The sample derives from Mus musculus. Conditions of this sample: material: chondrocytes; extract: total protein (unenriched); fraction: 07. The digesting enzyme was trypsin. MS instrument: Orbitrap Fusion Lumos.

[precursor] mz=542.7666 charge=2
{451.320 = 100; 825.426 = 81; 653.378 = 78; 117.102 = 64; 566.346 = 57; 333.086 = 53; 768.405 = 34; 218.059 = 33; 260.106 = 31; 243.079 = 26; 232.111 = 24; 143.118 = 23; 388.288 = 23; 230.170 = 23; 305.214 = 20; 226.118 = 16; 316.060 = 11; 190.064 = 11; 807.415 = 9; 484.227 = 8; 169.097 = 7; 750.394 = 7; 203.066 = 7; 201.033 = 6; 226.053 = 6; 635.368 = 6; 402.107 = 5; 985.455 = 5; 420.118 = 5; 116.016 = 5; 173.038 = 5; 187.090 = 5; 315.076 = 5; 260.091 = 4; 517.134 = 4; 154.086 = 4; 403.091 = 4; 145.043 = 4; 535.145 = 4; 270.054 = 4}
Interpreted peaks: 451.320 (y1+), 566.346 (y2+), 653.378 (y3+), 768.405 (y4+), 825.426 (y5+), 985.455 (y6+), 260.106 (b2+), 635.368 (y3-H2O+), 750.394 (y4-H2O+), 807.415 (y5-H2O+), 484.227 (y6-H2O++), 232.111 (a2+), 190.064 (int. C[Carbamidomethyl]G-CO), 203.066 (int. DS), 218.059 (int. C[Carbamidomethyl]G), 333.086 (int. C[Carbamidomethyl]GD), 420.118 (int. C[Carbamidomethyl]GDS), 305.214 (cleaved tag)
Possible peptides: {"VC[Carbamidomethyl]GDSDK[TMTpro]": "very strong"}
Formula: C37[13C]7H74N10[15N]2O17S | Calculated mass: 1083.5191 Da | Matched intensity: 69% | Cleavages seen: 6 of 6 | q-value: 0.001 | Source protein: T-complex protein 1 subunit zeta (Cct6a, P80317) | Position in protein: 281-287 | Organism: Mus musculus | Neutral mass: 1083.519 Da | Stretches of unproven order: none